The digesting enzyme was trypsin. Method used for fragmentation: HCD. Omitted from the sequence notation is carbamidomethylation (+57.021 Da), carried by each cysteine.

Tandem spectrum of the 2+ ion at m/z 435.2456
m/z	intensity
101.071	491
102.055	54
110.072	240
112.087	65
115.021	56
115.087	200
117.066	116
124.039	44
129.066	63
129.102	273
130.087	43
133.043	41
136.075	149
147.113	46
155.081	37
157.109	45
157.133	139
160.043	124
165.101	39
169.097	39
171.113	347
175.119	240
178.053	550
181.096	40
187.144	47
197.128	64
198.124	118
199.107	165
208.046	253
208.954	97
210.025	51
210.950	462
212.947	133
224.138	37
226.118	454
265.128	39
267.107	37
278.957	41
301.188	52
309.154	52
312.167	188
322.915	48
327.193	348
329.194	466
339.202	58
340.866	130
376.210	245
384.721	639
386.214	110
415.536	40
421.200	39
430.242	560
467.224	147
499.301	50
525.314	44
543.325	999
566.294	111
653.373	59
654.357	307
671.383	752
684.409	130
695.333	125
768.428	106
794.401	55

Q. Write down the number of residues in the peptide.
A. 8 amino acid residues.

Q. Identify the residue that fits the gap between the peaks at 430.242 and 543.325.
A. The interval measures 113.083 and matches leucine or isoleucine (L/I), residue mass 113.084.

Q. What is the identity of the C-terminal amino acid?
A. Arginine, written R.

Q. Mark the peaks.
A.
m/z 175.119: y(1)
m/z 329.194: y(3)
m/z 430.242: y(4)
m/z 543.325: y(5)
m/z 671.383: y(6)
m/z 768.428: y(7)
m/z 384.721: y(7)^2
m/z 199.107: b(2)
m/z 157.109: y(1)-H2O
m/z 312.167: y(3)-NH3
m/z 525.314: y(5)-H2O
m/z 653.373: y(6)-H2O
m/z 654.357: y(6)-NH3
m/z 327.193: y(6)-H2O^2
m/z 376.210: y(7)-NH3^2
m/z 181.096: b(2)-H2O
m/z 309.154: b(3)-H2O
m/z 171.113: a(2)
m/z 155.081: internal PG
m/z 198.124: internal PQ-CO
m/z 226.118: internal PQ
m/z 339.202: internal PQL
m/z 101.071: imm. Q
m/z 112.087: imm. R-NH3

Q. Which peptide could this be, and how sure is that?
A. TPQLTPGR
Probability: 0.99

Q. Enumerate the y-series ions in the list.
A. y1, y3, y4, y5, y6 and y7.

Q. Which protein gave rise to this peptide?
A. Spermatogenesis-associated protein 31C1 (SPATA31C1, P0DKV0), residues 982 to 989 (shared; other genes: 1).

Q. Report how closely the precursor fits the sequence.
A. The theoretical m/z is 435.2456, which gives an error of 0.0 ppm.

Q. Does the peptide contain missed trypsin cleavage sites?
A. Count: 0.